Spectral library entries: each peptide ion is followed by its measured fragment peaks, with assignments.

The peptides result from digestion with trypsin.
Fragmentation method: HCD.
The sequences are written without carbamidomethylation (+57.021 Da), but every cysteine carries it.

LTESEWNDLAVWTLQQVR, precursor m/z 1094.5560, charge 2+
140.2545: 2
159.0916: 7 <imm(W)>
175.1187: 14 <y1>
183.1120: 2
186.8355: 3
187.1438: 18 <a2>
197.1279: 13 <b2-H2O>
215.1389: 25 <b2>
217.0816: 3 <int. ES>
244.7384: 3
256.4313: 3
274.1868: 5 <y2>
310.1751: 5
315.1679: 4
326.1714: 13 <b3-H2O>
328.1123: 4 <int. ESE-H2O>
331.5027: 3
344.1808: 26 <b3>
346.1237: 3 <int. ESE>
395.1924: 4
402.2474: 7 <y3>
403.1607: 5 <int. SEW>
429.1624: 4
454.1887: 7
500.2968: 3
522.8896: 3
530.3058: 25 <y4>
541.3389: 4
542.2460: 6 <b5-H2O>
560.2524: 7 <b5>
643.3901: 16 <y5>
703.3660: 5
744.4366: 51 <y6>
790.4097: 5
867.4298: 5
869.8479: 4
913.5001: 5 <y7-NH3>
930.3538: 5
930.5181: 100 <y7>
961.4985: 4
1029.5878: 61 <y8>
1052.5416: 4
1075.5542: 16
1088.4932: 5 <b9>
1100.6196: 75 <y9>
1213.7009: 35 <y10>
1328.7269: 34 <y11>
1381.6637: 5
1438.6866: 5
1442.7822: 50 <y12>
1628.8619: 42 <y13>
1715.8748: 5
1733.8499: 34
1757.9098: 6 <y14>
1844.9160: 7 <y15>
1846.9385: 6
1955.9171: 5
Probability correct: 0.99

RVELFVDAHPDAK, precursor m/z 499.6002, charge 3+
147.1123: 28 <y1>
173.1279: 6
185.0915: 5 <int. PD-CO>
185.1647: 21
187.1078: 9 <int. VD-CO>
198.1483: 27
200.1402: 7 <y2-H2O>
201.1235: 8 <y2-NH3>
209.1024: 20 <int. AH>
213.0865: 11 <int. PD>
215.1023: 8 <int. VD>
218.1496: 71 <y2>
223.1073: 65
226.1173: 10
246.1235: 5
251.1030: 6
253.0749: 23
269.1068: 27
284.1231: 10 <int. PDA>
297.0378: 5
324.1296: 7 <int. DAH>
330.1294: 6
333.1765: 6 <y3>
350.1468: 5 <int. HPD>
382.1890: 6
385.2207: 42 <b3>
387.2348: 10
394.2116: 5
412.2205: 6 <y4-H2O>
421.1834: 9 <int. DAHP>
430.2289: 72 <y4>
454.2141: 5
463.2256: 5
469.2277: 6
470.3087: 9
478.2323: 6
490.2629: 5
519.2924: 26
520.7919: 8
534.2808: 6 <b9^2>
549.2734: 7 <y5-H2O>
567.2994: 6
574.3562: 6
617.3809: 32
620.3405: 6
628.3433: 5 <b5-NH3>
638.3248: 19 <y6>
640.3301: 36 <b11^2>
640.8254: 37
645.3704: 82 <b5>
659.3384: 5
718.3583: 8
719.3623: 9
723.3373: 10
731.3718: 10
744.4381: 7 <b6>
749.3874: 25
753.3542: 30 <y7>
785.3624: 7
852.4338: 8
859.4658: 100 <b7>
879.3799: 6
930.5033: 49 <b8>
1016.4921: 29
Probability correct: 0.99

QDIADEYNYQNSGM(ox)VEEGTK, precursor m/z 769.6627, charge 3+
147.1125: 16 <y1>
201.1231: 16
213.0874: 15
226.0822: 14 <b2-H2O>
234.1446: 16
244.0938: 66 <b2>
245.0768: 13 <int. DE>
250.1187: 15 <int. YN-CO>
256.0926: 13
261.1255: 12
274.1035: 41
278.1144: 35 <int. YN>
292.1297: 30 <int. YQ>
305.1819: 45 <y3>
312.1564: 15
316.1135: 13 <int. ADE>
328.1143: 13
339.1680: 14 <b3-H2O>
340.1501: 33 <b3-NH3>
357.1774: 19 <b3>
411.1880: 14 <b4-NH3>
416.2140: 12 <y4-H2O>
421.1395: 12
423.1144: 38
434.2258: 39 <y4>
441.1975: 13
471.3041: 13
525.2316: 35 <b5-H2O>
545.2556: 15 <y5-H2O>
563.2680: 68 <y5>
595.2593: 45
654.2751: 19 <b6-H2O>
655.2670: 37
662.3359: 62 <y6>
672.2877: 48 <b6>
673.4011: 11
674.3975: 15
685.3248: 12
749.3121: 62
778.4866: 11
802.4002: 44 <y8-CH4SO>
828.4219: 37
835.3793: 17
864.3395: 30
866.3949: 69 <y8>
889.4427: 48
892.4268: 74
931.3787: 43 <b8-H2O>
941.5194: 13
949.3904: 52 <b8>
953.4244: 55 <y9>
977.4160: 18
986.4447: 13
1003.4711: 60 <y10-CH4SO>
1005.5035: 49
1006.5506: 12
1050.4426: 35 <y10-NH3>
1067.4706: 100 <y10>
1088.5443: 35
1152.5370: 16
1178.5048: 39 <y11-NH3>
1189.5297: 28
1294.5530: 14
1309.6510: 14
Probability correct: 0.99

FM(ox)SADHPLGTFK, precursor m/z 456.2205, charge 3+
141.0656: 6
143.0806: 5
147.1126: 44 <y1>
157.1329: 7
158.0924: 5
159.0761: 11
173.1286: 6
175.1186: 24
183.1494: 10
187.0707: 6
199.1794: 7
201.1222: 6
203.1176: 21
207.1121: 5
214.0862: 95
215.1387: 7
231.1130: 10 <b2-CH4SO>
253.0927: 8
274.1026: 5 <int. SAD>
276.1701: 5 <y2-H2O>
294.1805: 22 <y2>
295.1111: 7 <b2>
331.6967: 26 <y6^2>
344.9349: 7
349.4822: 5
351.2038: 6
362.9459: 11
374.5014: 20
383.1660: 11
399.1846: 6
400.2268: 24 <y7^2>
411.1636: 25 <int. SADH>
413.8600: 12
423.7627: 5
431.1880: 10
434.2390: 6 <y4-H2O>
438.9230: 8
445.1967: 8
446.2731: 9
449.0241: 5
450.8682: 48
451.1997: 63
451.8635: 7
452.2520: 30 <y4>
453.2487: 6
519.7619: 6
527.7700: 11 <y10-H2O^2>
536.7761: 31 <y10^2>
561.3009: 11
565.3364: 21 <y5>
569.7866: 6
578.2989: 9
597.7495: 6
612.3815: 12
623.2660: 7
629.3212: 6
641.2626: 10
662.3871: 100 <y6>
761.3653: 9
762.3577: 7
781.4396: 7 <y7-H2O>
798.3918: 11
842.4003: 12
908.3879: 8
Probability correct: 0.99